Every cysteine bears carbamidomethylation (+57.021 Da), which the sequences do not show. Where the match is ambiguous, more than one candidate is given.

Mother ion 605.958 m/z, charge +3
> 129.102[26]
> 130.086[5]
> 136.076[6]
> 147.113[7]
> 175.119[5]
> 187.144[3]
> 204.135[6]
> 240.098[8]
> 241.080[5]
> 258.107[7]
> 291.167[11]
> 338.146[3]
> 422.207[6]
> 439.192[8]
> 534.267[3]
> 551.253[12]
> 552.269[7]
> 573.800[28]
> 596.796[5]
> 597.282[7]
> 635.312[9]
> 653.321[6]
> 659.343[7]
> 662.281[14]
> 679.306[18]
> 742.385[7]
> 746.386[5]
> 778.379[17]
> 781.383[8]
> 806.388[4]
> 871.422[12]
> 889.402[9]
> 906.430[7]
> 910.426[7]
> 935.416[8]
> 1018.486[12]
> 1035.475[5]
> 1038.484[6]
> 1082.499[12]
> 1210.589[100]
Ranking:
- AEHTLTQEQVQEMSGK: 0.99
Mods: none | Formula: C74H122N22O29S | Monoisotopic mass: 1814.8469 Da | Cleavages seen: 13 of 15 | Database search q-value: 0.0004 | From protein: Transport protein USO1 (SMACR_09359, A0A8S8ZFR5)
Fragment matches: 129.102 y(1)-H2O; 130.086 y(1)-NH3; 147.113 y(1); 204.135 y(2); 291.167 y(3); 338.146 b(3); 422.207 y(4); 439.192 b(4); 534.267 b(5)-H2O; 551.253 y(5); 552.269 b(5); 635.312 b(6)-H2O; 653.321 b(6); 662.281 y(6)-NH3; 679.306 y(6); 778.379 y(7); 781.383 b(7); 889.402 y(8)-NH3; 906.430 y(8); 910.426 b(8); 1035.475 y(9); 1038.484 b(9)

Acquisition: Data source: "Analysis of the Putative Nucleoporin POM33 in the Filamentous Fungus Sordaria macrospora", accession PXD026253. The sample analysed here came from Sordaria macrospora. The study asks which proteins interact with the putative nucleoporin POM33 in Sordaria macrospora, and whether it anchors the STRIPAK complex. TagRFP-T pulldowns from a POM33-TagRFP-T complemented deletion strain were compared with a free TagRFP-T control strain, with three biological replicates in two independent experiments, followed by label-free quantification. Mycelium grown 3 d in liquid BMM; anti-TagRFP-T immunoprecipitation on Protein G Dynabeads; SDS-PAGE, lanes cut into 4 pieces, tryptic in-gel digestion, C18 StageTips; nanoLC C18 94 min gradient, Q Exactive HF, top10 HCD DDA; MaxQuant LFQ. Sample conditions: material: mycelium; medium: biomalt maize medium (BMM), liquid; time: 3 days growth; extract: anti-TagRFP-T pulldown, in-gel tryptic digest. Digested with trypsin. MS instrument: Q Exactive HF. Charge deconvolution was applied to those fragments whose charge was readable.